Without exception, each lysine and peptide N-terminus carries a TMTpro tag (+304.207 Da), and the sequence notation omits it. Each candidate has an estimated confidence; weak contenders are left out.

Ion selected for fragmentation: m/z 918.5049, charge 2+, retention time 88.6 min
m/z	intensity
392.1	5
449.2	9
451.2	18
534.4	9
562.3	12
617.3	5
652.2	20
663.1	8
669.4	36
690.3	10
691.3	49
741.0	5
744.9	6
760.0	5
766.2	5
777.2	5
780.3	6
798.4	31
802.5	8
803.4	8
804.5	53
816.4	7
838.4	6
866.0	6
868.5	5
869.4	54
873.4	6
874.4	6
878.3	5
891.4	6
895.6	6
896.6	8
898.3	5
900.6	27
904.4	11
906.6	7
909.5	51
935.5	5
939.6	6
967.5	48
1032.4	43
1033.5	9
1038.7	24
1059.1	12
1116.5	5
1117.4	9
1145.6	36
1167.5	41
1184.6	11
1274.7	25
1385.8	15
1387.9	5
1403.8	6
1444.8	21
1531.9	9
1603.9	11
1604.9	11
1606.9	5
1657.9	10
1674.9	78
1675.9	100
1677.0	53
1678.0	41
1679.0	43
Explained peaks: y1 (451.2), y2 (669.4), y3 (798.4), y4 (869.4), y5 (1032.4), y6 (1145.6), y7 (1274.7), y8 (1387.9), y9 (1444.8), b1 (392.1), b2 (449.2), b3 (562.3), b4 (691.3), b5 (804.5), b6 (967.5), b7 (1038.7), b8 (1167.5), b9 (1385.8), y2-NH3 (652.2), y3-H2O (780.3), a3 (534.4), a6 (939.6), p-H2O²⁺ (909.5), y5 13C (1033.5)
Match: SGLELYAEW(+31.99)K
Estimated confidence: 0.90
PTMs: dioxidation on W9; Molecular formula: C72[13C]14H132N14[15N]4O25; Error: -0.5 ppm; Matched intensity: 52%; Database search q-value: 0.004; Taxon: Mus musculus; Neutral mass: 1834.995 Da

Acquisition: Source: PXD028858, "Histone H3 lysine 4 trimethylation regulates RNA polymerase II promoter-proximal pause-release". organism=Mus musculus. The sample: strain: E14 embryonic stem cells, DPY30-mAID; material: cells; extract: immunoprecipitate; mixed conditions: vehicle (DMSO) 0 h and auxin 8 h; anti-RNA polymerase II and IgG control pull-downs. Digestion: trypsin. The measurements used Orbitrap Fusion Lumos as the mass spectrometer and CID for fragmentation. The fragment scans are low resolution (about ±0.5 m/z).